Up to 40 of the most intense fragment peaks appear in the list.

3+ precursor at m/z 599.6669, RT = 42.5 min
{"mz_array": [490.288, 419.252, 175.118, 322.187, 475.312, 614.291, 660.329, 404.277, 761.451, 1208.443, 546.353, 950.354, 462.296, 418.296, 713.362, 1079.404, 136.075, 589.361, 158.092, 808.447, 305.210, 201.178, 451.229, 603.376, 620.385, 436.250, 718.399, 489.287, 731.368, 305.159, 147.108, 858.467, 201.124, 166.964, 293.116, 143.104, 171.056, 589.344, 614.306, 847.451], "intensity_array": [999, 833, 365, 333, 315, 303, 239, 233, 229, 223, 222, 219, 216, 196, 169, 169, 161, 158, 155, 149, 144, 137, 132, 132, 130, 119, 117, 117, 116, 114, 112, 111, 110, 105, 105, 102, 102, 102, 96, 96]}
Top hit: [iTRAQ8plex]-VAAFDLDGTLITTR
Reliability: 90%
Chemical formula: C73[13C]7H133N20[15N]O25 | Calculated mass: 1795.9987 Da | Bonds covered: 7 of 13 | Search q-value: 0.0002 | Source protein: Bifunctional polynucleotide phosphatase/kinase (Pnkp, Q9JLV6) | Location: 166-179 | Taxon: Mus musculus
Matched peaks: y1-NH3 = 158.09; y1 = 175.12; cleaved tag = 305.21; b1 = 404.28; b2 = 475.31; b3 = 546.35; y5 = 603.38; y7 = 761.45; b5 = 808.45; y8-H2O = 858.47

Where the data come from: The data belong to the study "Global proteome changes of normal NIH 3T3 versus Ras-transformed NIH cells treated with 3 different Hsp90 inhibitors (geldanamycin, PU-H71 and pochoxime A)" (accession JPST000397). Sampled organism(s): Mus musculus. Conditions of this sample: material: cultured fibroblast cells; time: 24 h treatment; medium: DMEM with 10% fetal bovine serum; mixed in run: normal NIH-3T3 and Ras-transformed NIH-3T3 cells treated with vehicle (DMSO), geldanamycin, PU-H71 or pochoxime A. Proteins were proteolysed with trypsin. Measured on TripleTOF 5600.